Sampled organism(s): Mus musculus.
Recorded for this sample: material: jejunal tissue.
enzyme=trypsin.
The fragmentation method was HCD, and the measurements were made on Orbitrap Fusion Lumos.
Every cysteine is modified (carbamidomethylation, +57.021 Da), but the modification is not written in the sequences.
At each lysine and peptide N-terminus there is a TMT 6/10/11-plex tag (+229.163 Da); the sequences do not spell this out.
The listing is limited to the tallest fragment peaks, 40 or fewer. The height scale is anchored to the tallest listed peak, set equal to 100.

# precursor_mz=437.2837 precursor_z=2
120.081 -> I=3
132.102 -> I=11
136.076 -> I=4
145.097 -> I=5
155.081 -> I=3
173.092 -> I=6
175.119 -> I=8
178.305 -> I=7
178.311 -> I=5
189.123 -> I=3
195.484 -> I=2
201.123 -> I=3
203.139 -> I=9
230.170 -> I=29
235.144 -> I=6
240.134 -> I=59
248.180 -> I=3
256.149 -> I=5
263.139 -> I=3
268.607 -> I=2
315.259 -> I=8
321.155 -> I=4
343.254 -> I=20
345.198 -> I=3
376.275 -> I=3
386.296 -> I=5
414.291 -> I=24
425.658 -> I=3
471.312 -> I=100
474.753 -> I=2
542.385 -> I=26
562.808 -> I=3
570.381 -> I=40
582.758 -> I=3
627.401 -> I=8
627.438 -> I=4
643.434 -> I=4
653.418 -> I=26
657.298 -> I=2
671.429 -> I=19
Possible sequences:
* LAGVTAL | very strong
Modified residues: only the fixed ones | Chemical formula: C37[13C]4H73N8[15N]O11 | Calculated mass: 872.5534 Da | Precursor error: -0.6 ppm | Explained intensity: 70% | Backbone bonds with an ion: 6 of 6 | Taxon: Mus musculus
Peaks accounted for: 132.102 = y1, 145.097 = internal TA-CO, 155.081 = internal TA-H2O, 173.092 = internal TA, 201.123 = internal VT, 203.139 = y2, 230.170 = cleaved tag, 315.259 = a1, 343.254 = b1, 386.296 = a2, 414.291 = b2, 471.312 = b3, 542.385 = a4, 570.381 = b4, 643.434 = a5, 653.418 = b5-H2O, 671.429 = b5